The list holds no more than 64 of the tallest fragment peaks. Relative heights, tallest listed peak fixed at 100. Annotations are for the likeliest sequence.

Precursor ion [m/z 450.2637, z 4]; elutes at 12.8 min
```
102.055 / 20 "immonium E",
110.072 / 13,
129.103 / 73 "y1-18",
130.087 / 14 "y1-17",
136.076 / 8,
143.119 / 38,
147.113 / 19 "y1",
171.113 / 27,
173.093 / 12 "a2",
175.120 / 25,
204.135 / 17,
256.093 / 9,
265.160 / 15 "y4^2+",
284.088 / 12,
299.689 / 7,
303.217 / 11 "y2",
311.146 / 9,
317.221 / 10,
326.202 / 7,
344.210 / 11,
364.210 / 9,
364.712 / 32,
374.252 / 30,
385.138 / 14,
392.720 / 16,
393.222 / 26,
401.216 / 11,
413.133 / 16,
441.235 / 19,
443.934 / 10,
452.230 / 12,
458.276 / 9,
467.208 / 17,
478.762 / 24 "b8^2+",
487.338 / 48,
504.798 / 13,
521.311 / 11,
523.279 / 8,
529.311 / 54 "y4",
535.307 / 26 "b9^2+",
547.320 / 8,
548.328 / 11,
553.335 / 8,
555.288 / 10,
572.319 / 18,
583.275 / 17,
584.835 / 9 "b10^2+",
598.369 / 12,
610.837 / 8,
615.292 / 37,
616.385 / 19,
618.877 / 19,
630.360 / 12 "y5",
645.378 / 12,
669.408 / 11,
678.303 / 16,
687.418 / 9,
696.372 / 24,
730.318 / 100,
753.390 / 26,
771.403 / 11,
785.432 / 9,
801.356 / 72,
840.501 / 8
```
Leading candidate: AEKTQRLEIVTPERK
Posterior probability: 90%
Competing matches: none in contention
Modified residues: none | Calculated monoisotopic mass: 1797.0108 Da | Explained intensity: 23% | Backbone bonds with an ion: 6 of 14 | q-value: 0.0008 | From protein: ATP synthase epsilon chain (atpC, A0A1M6HP96) | Protein positions: 2-16 | Stretches of unproven order: A1-E8, P12-E13
Probably mixed in: RYM[+15.9949]PGGVNSPVR/3 at m/z 450.23, with y1 175.120, y4 458.276, b3 467.208, y5 572.319, b6 678.303, y8 785.432

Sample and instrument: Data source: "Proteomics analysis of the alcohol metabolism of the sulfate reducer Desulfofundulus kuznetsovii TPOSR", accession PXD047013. The origin of the sample is Desulfofundulus sp. TPOSR. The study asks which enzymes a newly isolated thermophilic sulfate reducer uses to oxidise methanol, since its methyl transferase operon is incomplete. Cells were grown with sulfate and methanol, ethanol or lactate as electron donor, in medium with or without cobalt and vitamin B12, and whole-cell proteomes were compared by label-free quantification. Conditions of this sample: strain: TPOSR (DSM 110707); genome: GCF_011393055.1; material: cells; treatment: lactate (20 mM) as electron donor; time: mid-exponential phase. The sample was digested using trypsin. Tandem mass spectra were obtained on Orbitrap Exploris 480 by means of HCD fragmentation.